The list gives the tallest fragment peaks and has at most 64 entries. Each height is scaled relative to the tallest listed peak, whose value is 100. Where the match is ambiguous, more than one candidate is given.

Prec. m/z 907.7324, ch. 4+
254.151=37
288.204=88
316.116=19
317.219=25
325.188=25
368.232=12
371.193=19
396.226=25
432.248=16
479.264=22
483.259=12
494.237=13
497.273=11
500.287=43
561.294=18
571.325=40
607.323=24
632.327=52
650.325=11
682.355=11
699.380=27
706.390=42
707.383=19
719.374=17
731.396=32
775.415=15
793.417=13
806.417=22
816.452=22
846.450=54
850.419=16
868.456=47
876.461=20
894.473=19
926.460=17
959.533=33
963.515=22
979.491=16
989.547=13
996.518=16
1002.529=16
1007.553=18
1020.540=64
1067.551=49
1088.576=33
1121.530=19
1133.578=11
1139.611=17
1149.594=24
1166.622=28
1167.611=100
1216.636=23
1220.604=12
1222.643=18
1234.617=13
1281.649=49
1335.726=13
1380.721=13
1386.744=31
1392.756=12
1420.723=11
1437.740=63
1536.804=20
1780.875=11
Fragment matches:
317.219  y3+ +LGK
432.248  y4+ +D
561.294  y5+ +E
632.327  y6+ +A
731.396  y7+ +V
868.456  y8+ +H
996.518  y9+ +Q
1067.551  y10+ +A
1166.622  y11+ +V
1281.649  y12+ +D
1380.721  y13+ +V
1437.740  y14+ +G
719.374  y14++
1536.804  y15+ +V
1780.875  y17+ +DE
926.460  y18++ +A
816.452  b8+
963.515  b9+ +F
1020.540  b10+ +G
1167.611  b11+ +F
979.491  y9-NH3+
1002.529  b10-H2O+
1149.594  b11-H2O+
1139.611  a11+
254.151  PVG internal
316.116  ADE internal
325.188  PVGA internal
371.193  VGVD internal
396.226  PVGAA internal
497.273  PVGAAT internal
Potential peptides:
- KLDSLTTGFGFPVGAATLADEVGVDVAQHVAEDLGK (strong)
Modifications: none
Elemental formula: C161H255N41O54
Calculated mass: 3626.8468 Da
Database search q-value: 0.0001
Protein: Trifunctional enzyme subunit alpha, mitochondrial (HADHA, H0V6P1)
Protein positions: 570-605
Taxon: Cavia porcellus
Precursor neutral mass: 3626.900 Da
Stretches of unproven order: K1-G8, P12-L18, D20-E21, L34-K36

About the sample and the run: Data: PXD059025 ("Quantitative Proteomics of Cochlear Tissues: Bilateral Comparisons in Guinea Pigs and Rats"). Species listed for the study: Rattus norvegicus and Cavia porcellus. Proteolysis: trypsin. The peptide ions were fragmented by HCD; the mass spectrometer was Q Exactive.